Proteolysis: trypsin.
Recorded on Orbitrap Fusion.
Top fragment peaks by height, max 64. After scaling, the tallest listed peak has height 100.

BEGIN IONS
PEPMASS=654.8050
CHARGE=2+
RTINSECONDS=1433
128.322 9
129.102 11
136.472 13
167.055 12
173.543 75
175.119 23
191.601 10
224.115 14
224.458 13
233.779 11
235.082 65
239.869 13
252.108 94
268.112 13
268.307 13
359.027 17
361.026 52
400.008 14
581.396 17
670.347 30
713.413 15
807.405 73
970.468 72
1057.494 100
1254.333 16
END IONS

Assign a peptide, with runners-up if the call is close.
{"NHSYHLNHMR": "confident, 99%"}

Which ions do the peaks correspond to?
| m/z | ion |
|---|---|
| 175.119 | y1 |
| 224.115 | a2 |
| 235.082 | b2-NH3 |
| 252.108 | b2 |
| 670.347 | y5 |
| 807.405 | y6 |
| 970.468 | y7 |
| 1057.494 | y8 |

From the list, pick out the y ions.
y1, y5, y6, y7 and y8.

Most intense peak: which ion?
m/z 1057.494 is assigned as y8, that is, the last 8 residues (SYHLNHMR), charge 1+.